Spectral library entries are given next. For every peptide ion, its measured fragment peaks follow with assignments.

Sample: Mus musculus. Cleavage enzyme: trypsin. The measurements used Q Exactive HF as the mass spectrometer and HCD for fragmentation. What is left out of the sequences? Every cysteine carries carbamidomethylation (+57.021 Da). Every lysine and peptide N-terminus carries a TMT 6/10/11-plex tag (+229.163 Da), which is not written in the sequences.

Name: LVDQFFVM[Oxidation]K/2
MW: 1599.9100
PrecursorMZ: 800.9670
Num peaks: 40
120.081 16 imm(F)
173.150 4
176.160 4
186.153 4
188.160 5
213.173 12
213.179 67
230.170 100 tag ion
230.177 12
244.093 5
248.181 11
273.213 13
292.195 4
301.244 6
301.420 11
301.431 14
315.259 25 a(1)+
323.909 4
343.254 48 b(1)+
376.276 22 y(1)+
414.327 5 a(2)+
442.323 18 b(2)+
459.312 25 y(2)-CH4SO+
557.350 52 b(3)+
558.380 5 y(3)-CH4SO+
584.660 5
657.411 4 a(4)+
685.409 23 b(4)+
705.450 10 y(4)-CH4SO+
768.963 4 precursor-CH4SO++
804.480 13 a(5)+
832.475 16 b(5)+
852.519 6 y(5)-CH4SO+
951.550 13 a(6)+
979.544 15 b(6)+
1050.617 5 a(7)+
1078.614 4 b(7)+
1194.672 5 y(8)-CH4SO+
1379.789 5
1381.804 5
How sure: 99%

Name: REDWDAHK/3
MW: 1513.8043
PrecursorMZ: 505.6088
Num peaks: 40
156.077 14
159.092 31 imm(W)
166.061 5
173.150 5
175.119 8
181.109 8 int(AH-CO)
186.153 5
188.160 6
192.077 7
193.639 8 b(1)++
209.103 15 int(AH)
230.170 82 tag ion
230.177 6
244.163 19
248.181 17
257.171 27 y(2)++
258.161 6 b(2)++
279.682 36
301.424 9
315.674 81 b(3)++
344.249 12
359.215 5
369.245 7
376.275 100 y(1)+
386.272 8 b(1)+
427.771 11
430.235 5
466.227 31 b(5)++
472.215 5
498.288 8 b(2)-NH3+
513.335 33 y(2)+
584.372 26 y(3)+
613.315 36 b(3)-NH3+
630.341 25 b(3)+
699.399 7 y(4)+
774.322 5
885.480 5 y(5)+
914.421 19 b(5)-NH3+
931.448 34 b(5)+
1002.483 5 b(6)+
How sure: 99%

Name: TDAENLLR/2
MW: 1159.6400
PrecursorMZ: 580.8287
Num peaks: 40
120.081 8
136.076 12
156.113 13
158.092 28 y(1)-NH3+
175.119 100 y(1)+
188.160 13
197.129 12
209.103 6
215.139 14
228.134 6 int(NL)
230.170 75 tag ion
244.093 7 int(EN)
248.181 68
271.176 16 y(2)-NH3+
287.191 7
288.203 16 y(2)+
301.426 14
315.130 15 int(AEN)
316.113 7 int(DAE)
323.908 16
331.218 12 b(1)+
376.275 19
446.244 39 b(2)+
477.323 10
498.303 7 y(4)-NH3+
515.330 23 y(4)+
517.282 30 b(3)+
548.360 8
618.329 9 a(4)+
646.325 47 b(4)+
715.410 48 y(6)+
732.372 12 a(5)+
760.368 72 b(5)+
830.437 11 y(7)+
845.458 14 a(6)+
873.453 14 b(6)+
931.482 8
1002.522 16
1003.522 17
1005.529 14
How sure: 99%

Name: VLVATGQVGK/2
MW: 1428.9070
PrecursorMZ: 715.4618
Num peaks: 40
120.081 20
136.076 9
156.077 12
158.093 2
169.326 2
173.150 4
175.119 7
175.156 3
186.153 4
188.160 4
199.108 10
213.098 3
213.160 3
213.651 42
230.170 100 tag ion
230.177 8
248.181 37
248.188 3
301.243 25 a(1)+
301.428 14
303.178 4
324.130 2
329.238 37 b(1)+
376.275 15 y(1)+
414.328 3 a(2)+
433.297 16 y(2)+
442.322 32 b(2)+
513.397 3 a(3)+
532.365 10 y(3)+
534.344 3
541.391 19 b(3)+
612.428 4 b(4)+
643.363 3
717.445 4 y(5)+
772.404 12
818.491 10 y(6)+
889.533 14 y(7)+
988.598 3 y(8)+
1038.595 2
1101.684 4 y(9)+
How sure: 99%